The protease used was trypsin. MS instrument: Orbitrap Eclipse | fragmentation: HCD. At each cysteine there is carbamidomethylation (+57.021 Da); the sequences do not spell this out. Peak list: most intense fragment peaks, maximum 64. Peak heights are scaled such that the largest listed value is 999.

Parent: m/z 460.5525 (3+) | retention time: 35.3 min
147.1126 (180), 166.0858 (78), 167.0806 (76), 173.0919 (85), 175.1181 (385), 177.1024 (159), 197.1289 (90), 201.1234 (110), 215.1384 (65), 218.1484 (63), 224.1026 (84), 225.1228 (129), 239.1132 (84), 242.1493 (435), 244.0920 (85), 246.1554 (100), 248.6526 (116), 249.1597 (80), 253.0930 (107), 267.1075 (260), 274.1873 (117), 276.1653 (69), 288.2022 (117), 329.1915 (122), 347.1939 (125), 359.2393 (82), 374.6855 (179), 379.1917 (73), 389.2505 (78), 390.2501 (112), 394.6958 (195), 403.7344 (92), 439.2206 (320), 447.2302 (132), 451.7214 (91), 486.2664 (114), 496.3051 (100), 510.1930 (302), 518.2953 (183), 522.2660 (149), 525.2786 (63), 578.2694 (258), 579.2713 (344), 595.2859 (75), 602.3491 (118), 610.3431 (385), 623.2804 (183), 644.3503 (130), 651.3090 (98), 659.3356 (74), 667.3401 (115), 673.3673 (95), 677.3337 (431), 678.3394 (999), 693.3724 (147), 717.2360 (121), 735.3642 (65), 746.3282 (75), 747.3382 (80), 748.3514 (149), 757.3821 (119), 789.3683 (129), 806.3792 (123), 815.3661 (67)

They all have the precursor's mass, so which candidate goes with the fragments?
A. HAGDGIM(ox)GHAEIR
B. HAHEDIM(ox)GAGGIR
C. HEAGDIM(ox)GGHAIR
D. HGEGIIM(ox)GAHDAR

Answer: C

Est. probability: 0.99
Peak annotations: y_1 +R (175.1181), y_2 +I (288.2022), y_3 +A (359.2393), y_4 +H (496.3051), y_4++ (248.6526), y_6 +GG (610.3431), y_7 +M(ox) (757.3821), y_7++ (379.1917), b_2 +HE (267.1075), b_5 +AGD (510.1930), b_6 +I (623.2804), y_7-CH4SO (693.3724), y_7-CH4SO++ (347.1939), a_2 (239.1132), a_6 (595.2859), precursor-CH4SO+++ (439.2206), internal AGD (244.0920)